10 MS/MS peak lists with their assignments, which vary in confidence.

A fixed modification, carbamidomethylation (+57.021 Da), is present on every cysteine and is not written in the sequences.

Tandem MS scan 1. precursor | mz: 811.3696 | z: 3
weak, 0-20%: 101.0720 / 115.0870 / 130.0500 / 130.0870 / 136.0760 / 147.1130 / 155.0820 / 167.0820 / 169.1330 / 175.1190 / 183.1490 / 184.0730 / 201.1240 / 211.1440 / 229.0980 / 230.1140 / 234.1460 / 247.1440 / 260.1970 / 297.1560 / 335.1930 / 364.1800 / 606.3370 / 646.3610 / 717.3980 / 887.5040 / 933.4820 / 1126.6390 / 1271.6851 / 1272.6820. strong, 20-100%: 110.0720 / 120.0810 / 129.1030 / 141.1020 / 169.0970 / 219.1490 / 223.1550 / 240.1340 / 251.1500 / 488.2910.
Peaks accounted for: 147.1130 y1, 260.1970 y2, 488.2910 y4, 646.3610 y6, 717.3980 y7, 887.5040 y9, 1126.6390 y12, 251.1500 b2, 129.1030 y1-H2O, 130.0870 y1-NH3, 364.1800 b3-H2O, 223.1550 a2, 141.1020 internal PA-CO, 169.0970 internal PA, 230.1140 internal ASA, 240.1340 internal PAA, 297.1560 internal PAAG, 110.0720 H immonium, 120.0810 F immonium, 136.0760 Y immonium
Interpretation: HIMSGSYDSFT[Phospho]PAAGLASAPMLK
Probability correct: 25%
Next best: HIMSGS[Phospho]YDSFTPAAGLASAPMLK - 15%; HIMSGSY[Phospho]DSFTPAAGLASAPMLK - 15%; HIMS[Phospho]GSYDSFTPAAGLASAPMLK - 15%
Localization is not certain.

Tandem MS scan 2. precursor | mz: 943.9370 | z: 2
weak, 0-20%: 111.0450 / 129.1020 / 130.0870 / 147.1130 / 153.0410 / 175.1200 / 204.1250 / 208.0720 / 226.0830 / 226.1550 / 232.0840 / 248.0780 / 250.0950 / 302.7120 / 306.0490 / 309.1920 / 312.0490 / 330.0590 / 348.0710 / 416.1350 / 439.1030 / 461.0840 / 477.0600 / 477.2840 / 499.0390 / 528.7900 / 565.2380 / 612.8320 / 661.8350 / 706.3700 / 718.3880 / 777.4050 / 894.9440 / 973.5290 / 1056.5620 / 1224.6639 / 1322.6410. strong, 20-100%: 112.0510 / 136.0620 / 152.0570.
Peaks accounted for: 147.1130 y1, 706.3700 y7, 777.4050 y8, 973.5290 y10, 1322.6410 y13, 565.2380 b5, 129.1020 y1-H2O, 130.0870 y1-NH3, 1056.5620 y11-H3PO4, 528.7900 y11-H3PO4^2, 1224.6639 y13-H3PO4, 612.8320 y13-H3PO4^2, 894.9440 precursor-H3PO4^2
Interpretation: TGT[Phospho]PKPAT[Phospho]PVAGTSTNVK
Probability correct: 55%
Next best: T[Phospho]GTPKPAT[Phospho]PVAGTSTNVK - 35%
Localization is not certain.
Protein: Ubiquitin fusion degradation protein (NCU06856, Q1K8J9)

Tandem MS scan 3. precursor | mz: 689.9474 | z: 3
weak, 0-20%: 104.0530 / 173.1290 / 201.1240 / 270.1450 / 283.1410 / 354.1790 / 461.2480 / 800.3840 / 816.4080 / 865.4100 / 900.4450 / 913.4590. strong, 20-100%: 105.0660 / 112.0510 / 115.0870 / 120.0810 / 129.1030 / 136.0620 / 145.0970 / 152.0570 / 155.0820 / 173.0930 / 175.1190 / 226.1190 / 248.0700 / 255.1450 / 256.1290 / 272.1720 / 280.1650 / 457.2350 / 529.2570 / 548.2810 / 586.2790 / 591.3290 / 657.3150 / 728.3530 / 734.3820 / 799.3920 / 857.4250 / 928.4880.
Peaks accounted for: 175.1190 y1, 272.1720 y2, 529.2570 y4, 586.2790 y5, 657.3150 y6, 728.3530 y7, 799.3920 y8, 900.4450 y9, 248.0700 b2, 255.1450 y2-NH3, 226.1190 internal AGP
Interpretation: SCLTS[Phospho]SSIT[Phospho]ATAAAGPCPR
Probability correct: 15%
Next best: SCLTSS[Phospho]SIT[Phospho]ATAAAGPCPR - 10%; SCLT[Phospho]SSSIT[Phospho]ATAAAGPCPR - 10%; SCLTSSS[Phospho]IT[Phospho]ATAAAGPCPR - 10%
Localization is not certain.

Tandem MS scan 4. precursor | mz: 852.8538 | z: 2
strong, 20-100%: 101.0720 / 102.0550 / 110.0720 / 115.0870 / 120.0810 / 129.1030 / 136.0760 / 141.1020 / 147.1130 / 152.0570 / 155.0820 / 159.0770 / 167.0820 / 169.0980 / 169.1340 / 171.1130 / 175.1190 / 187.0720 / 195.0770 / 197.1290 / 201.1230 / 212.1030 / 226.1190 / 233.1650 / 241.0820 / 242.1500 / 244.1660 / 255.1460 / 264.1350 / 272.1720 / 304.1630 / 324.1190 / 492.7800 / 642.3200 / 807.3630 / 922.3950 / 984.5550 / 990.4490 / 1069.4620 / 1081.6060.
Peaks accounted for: 175.1190 y1, 272.1720 y2, 984.5550 y8, 492.7800 y8^2, 1081.6060 y9, 255.1460 y2-NH3, 102.0550 E immonium, 136.0760 Y immonium
Interpretation: SDSS[Phospho]S[Phospho]PPPIEYLPR
Probability correct: 35%
Next best: S[Phospho]DSSS[Phospho]PPPIEYLPR - 30%; SDS[Phospho]SS[Phospho]PPPIEYLPR - 10%; S[Phospho]DSS[Phospho]SPPPIEYLPR - 10%
Localization is not certain.
Protein: pH-response regulator protein palF/prr-3 (prr-3, Q7SGZ5)

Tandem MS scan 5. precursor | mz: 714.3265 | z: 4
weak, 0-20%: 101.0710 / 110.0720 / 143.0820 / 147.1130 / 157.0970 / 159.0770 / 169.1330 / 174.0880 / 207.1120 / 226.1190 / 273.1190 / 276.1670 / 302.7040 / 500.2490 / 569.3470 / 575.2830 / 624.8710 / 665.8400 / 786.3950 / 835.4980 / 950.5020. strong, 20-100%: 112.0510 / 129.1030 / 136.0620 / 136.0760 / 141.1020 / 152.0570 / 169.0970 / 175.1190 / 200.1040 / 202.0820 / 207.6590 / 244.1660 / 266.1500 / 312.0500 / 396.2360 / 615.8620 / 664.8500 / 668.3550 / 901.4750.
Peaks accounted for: 147.1130 y1, 244.1660 y2, 786.3950 y7, 202.0820 b2, 273.1190 b3, 500.2490 b5, 129.1030 y1-H2O, 174.0880 a2, 101.0710 Q immonium
Interpretation: NSAQVAQAVSNASAAQTNSST[Phospho]PTQDTPK
Probability correct: 20%
Next best: NSAQVAQAVSNASAAQTNSS[Phospho]TPTQDTPK - 10%; NSAQVAQAVS[Phospho]NASAAQTNSSTPTQDTPK - 10%; NSAQVAQAVSNASAAQTNS[Phospho]STPTQDTPK - 5%
Localization is not certain.

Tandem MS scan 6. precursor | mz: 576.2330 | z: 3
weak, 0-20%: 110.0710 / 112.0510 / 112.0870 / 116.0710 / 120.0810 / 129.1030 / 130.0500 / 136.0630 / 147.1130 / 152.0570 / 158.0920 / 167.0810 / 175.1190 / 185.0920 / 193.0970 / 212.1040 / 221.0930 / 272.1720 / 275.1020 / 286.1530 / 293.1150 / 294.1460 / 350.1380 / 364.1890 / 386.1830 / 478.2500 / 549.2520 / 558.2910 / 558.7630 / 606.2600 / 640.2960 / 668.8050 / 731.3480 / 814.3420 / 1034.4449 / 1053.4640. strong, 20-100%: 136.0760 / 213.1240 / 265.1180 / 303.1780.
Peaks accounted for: 175.1190 y1, 303.1780 y2, 130.0500 b1, 293.1150 b2, 350.1380 b3, 158.0920 y1-NH3, 286.1530 y2-NH3, 731.3480 y6-H3PO4, 558.7630 y10-H3PO4^2, 640.2960 y11-H3PO4^2, 668.8050 y12-H3PO4^2, 275.1020 b2-H2O, 606.2600 b11-H3PO4^2, 265.1180 a2, 193.0970 internal YG-CO, 221.0930 internal YG, 112.0870 R-NH3 immonium, 120.0810 F immonium, 136.0760 Y immonium
Interpretation: [Acetyl]-SYGYGGRDPS[Phospho]FDQR
Probability correct: 99%
Formula: C71H100N21O28P
Bond coverage: 5 of 13
Protein: Syntaxin family protein, variant 1 (syn-1, V5IMH2)
Residues whose order the peaks leave open: Y4-D12

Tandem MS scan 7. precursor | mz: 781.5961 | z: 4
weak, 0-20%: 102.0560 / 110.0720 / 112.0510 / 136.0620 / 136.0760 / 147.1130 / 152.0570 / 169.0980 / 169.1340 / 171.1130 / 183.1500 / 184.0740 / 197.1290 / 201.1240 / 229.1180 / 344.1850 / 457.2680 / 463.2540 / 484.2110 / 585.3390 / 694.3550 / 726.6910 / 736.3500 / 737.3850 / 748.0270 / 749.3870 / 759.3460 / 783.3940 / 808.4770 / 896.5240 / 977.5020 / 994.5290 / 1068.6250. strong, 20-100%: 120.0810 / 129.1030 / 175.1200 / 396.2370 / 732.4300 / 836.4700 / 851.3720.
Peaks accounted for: 147.1130 y1, 463.2540 y4, 736.3500 y7, 851.3720 y8, 197.1290 b2, 129.1030 y1-H2O, 169.1340 a2, 102.0560 E immonium, 110.0720 H immonium
Interpretation: VPSRVPSSVGEEGDHT[Phospho]MINEADGSESQTK
Probability correct: 20%
Next best: VPSRVPS[Phospho]SVGEEGDHTMINEADGSESQTK - 15%; VPSRVPSS[Phospho]VGEEGDHTMINEADGSESQTK - 15%; VPS[Phospho]RVPSSVGEEGDHTMINEADGSESQTK - 10%
Localization is not certain.

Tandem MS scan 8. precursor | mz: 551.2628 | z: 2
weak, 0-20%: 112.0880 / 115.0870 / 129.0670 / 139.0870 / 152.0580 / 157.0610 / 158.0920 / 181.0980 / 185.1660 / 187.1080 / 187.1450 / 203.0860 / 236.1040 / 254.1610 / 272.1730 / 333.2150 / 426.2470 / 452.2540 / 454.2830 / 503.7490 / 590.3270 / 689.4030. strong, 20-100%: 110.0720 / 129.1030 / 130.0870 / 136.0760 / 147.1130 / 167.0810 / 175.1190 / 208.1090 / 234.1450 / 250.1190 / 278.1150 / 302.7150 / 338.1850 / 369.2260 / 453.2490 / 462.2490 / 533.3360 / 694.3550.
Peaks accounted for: 147.1130 y1, 234.1450 y2, 333.2150 y3, 533.3360 y5, 129.1030 y1-H2O, 130.0870 y1-NH3
Interpretation: NS[Phospho]SSLSLVSK
Probability correct: 60%
Next best: NSSS[Phospho]LSLVSK - 20%; NSS[Phospho]SLSLVSK - 10%
Localization is not certain.
Protein: non-specific serine/threonine protein kinase (stk-30, Q7RX41)

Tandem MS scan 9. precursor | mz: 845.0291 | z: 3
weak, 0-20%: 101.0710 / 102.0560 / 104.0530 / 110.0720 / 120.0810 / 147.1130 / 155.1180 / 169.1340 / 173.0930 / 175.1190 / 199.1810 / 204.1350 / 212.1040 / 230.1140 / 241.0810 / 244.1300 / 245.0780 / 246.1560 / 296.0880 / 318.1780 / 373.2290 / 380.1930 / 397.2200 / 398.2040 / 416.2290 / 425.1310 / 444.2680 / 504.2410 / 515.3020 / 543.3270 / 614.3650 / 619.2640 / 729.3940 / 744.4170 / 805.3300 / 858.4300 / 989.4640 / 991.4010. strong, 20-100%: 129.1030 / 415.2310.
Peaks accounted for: 175.1190 y1, 246.1560 y2, 504.2410 y4, 619.2640 y5, 805.3300 y7, 991.4010 y9, 101.0710 Q immonium, 102.0560 E immonium, 110.0720 H immonium
Interpretation: KPLLAHQNS[Phospho]DTEQGEGEDEEAR
Probability correct: 50%
Next best: KPLLAHQNSDT[Phospho]EQGEGEDEEAR - 40%
Localization is not certain.
Protein: Uncharacterized protein (NCU09370, V5IQW5)

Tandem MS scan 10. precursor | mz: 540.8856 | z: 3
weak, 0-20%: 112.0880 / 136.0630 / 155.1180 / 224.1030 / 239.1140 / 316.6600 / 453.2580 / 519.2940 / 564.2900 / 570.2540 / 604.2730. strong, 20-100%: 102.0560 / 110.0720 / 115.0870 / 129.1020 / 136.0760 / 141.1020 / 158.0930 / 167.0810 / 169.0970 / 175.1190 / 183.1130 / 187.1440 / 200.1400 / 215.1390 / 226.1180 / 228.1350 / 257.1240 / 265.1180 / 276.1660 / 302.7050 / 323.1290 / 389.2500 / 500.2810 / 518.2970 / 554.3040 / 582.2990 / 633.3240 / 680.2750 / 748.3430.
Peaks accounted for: 175.1190 y1, 276.1660 y2, 389.2500 y3, 518.2970 y4, 633.3240 y5, 748.3430 y6, 228.1350 b2, 158.0930 y1-NH3, 500.2810 y4-H2O, 200.1400 a2, 187.1440 internal LT-CO, 215.1390 internal LT, 102.0560 E immonium, 112.0880 R-NH3 immonium, 136.0760 Y immonium
Interpretation: NIEYAS[Phospho]DDDELTR
Probability correct: 95%
Next best: NIEY[Phospho]ASDDDELTR - 5%
Localization is not certain.
Formula: C63H98N17O31P
Bond coverage: 7 of 12
Protein: Eukaryotic translation initiation factor 5 (NCU00366, Q7RYU2)
Residues whose order the peaks leave open: N1-I2, E3-D7

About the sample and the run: Organism: Neurospora crassa. The proteins were cleaved with trypsin. Measurements were performed with Q Exactive as the instrument.